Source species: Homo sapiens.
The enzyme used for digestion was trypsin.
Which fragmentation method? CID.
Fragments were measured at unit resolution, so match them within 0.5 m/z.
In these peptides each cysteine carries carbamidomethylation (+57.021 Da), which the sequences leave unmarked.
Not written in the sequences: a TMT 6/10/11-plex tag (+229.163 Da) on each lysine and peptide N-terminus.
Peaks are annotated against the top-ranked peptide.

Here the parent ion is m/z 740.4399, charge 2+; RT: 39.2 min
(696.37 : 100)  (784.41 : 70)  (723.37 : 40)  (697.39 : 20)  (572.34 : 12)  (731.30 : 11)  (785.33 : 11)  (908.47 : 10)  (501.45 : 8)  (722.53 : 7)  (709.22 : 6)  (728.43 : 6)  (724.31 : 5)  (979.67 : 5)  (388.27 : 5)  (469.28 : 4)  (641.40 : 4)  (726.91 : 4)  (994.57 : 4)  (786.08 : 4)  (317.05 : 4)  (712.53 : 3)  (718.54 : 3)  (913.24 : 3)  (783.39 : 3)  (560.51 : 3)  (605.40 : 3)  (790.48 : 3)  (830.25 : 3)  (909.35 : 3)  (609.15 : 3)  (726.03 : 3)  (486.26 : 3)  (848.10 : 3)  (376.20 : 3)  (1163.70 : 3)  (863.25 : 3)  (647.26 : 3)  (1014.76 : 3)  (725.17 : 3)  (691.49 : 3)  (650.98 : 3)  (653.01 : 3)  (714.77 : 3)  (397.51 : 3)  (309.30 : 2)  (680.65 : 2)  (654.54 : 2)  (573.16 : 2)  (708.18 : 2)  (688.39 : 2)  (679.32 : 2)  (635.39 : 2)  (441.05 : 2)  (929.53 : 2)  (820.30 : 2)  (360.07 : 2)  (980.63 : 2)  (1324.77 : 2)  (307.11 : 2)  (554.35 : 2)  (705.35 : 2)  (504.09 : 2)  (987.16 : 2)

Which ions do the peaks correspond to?
388.27	b2
469.28	y4-NH3
486.26	y4
501.45	b3
554.35	b4-H2O
572.34	b4
573.16	b4 isotope
641.40	a5
679.32	y6-NH3
696.37	y6
697.39	y6 isotope
731.30	precursor-H2O 2+
784.41	b6
785.33	b6 isotope
908.47	y8
909.35	y8 isotope
979.67	y9
980.63	y9 isotope
994.57	b8
1163.70	y11

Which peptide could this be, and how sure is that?
SAIAPDPIPLTR
Conf.: 99%

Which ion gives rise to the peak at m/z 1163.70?
What appears at m/z 1163.70 is y11, namely the last 11 residues (AIAPDPIPLTR), charge 1+.

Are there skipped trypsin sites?
Missed sites: 0.

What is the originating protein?
Serine/threonine-protein kinase WNK3 (WNK3, Q9BYP7), residues 1302 to 1313.